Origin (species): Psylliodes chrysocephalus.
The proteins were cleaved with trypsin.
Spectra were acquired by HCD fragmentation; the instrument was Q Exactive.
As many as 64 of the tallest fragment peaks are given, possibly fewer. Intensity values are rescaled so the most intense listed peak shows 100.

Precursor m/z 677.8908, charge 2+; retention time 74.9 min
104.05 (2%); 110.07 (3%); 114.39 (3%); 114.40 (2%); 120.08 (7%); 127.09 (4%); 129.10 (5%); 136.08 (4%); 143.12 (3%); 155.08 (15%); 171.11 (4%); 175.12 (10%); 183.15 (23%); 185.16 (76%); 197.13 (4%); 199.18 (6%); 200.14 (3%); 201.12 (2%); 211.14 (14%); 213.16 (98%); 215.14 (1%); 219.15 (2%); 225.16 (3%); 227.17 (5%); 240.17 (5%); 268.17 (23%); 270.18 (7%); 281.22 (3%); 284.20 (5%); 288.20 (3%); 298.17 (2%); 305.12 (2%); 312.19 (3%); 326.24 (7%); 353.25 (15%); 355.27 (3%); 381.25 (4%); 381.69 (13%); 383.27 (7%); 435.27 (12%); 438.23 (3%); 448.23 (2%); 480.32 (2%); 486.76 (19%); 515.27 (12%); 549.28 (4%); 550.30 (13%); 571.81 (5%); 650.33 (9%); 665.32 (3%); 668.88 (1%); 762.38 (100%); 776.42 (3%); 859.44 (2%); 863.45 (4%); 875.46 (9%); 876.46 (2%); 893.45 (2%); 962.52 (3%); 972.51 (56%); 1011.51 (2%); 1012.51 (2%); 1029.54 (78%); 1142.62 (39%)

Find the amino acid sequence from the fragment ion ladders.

Precursor m/z 677.8908, charge 2+, neutral mass 1353.767 Da.

y ladder from the C-terminus, baseline water + proton = 19.018:
y1 175.12: +156.10 = R
y2 288.20: +113.08 = L/I
y3 435.27: +147.07 = F
y4 550.30: +115.03 = D
y5 665.32: +115.02 = D
y6 762.38: +97.06 = P
y7 875.46: +113.08 = L/I
y8 972.51: +97.05 = P
y9 1029.54: +57.03 = G
y10 1142.62: +113.08 = L/I
The whole peptide (MH+) lies 212.15 above the last y ion, matching tentatively L/I + V, order unknown

The b series is read from the N-terminus and starts from a proton (1.007):
b2 213.16: +212.15 = tentatively L/I + V, order unknown
b3 326.24: +113.08 = L/I
b4 383.27: +57.03 = G
b5 480.32: +97.05 = P

Combined: <212.15>LGPLPDDFLR. These steps give only the mass of each gap. L = Leu or Ile.

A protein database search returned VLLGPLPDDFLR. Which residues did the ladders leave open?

212.15 = VL (calculated 212.152)
Whole peptide: calculated 1353.766 Da, measured 1353.767.

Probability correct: 0.99
Interpreted peaks: y1 (175.12); y2 (288.20); y3 (435.27); y4 (550.30); y5 (665.32); y6 (762.38); y6^2+ (381.69); y7 (875.46); y7^2+ (438.23); y8 (972.51); y8^2+ (486.76); y9 (1029.54); y9^2+ (515.27); y10 (1142.62); y10^2+ (571.81); b2 (213.16); b3 (326.24); b4 (383.27); b5 (480.32); y9-NH3 (1012.51); a2 (185.16); a4 (355.27); precursor-H2O^2+ (668.88); int. GP-CO (127.09); int. LG-CO (143.12); int. GP (155.08); int. LG (171.11); int. PL-CO (183.15); int. LL-CO (199.18); int. PL (211.14); int. LL (227.17); int. LGP (268.17); int. LLG (284.20); int. LLGP (381.25); F immonium (120.08)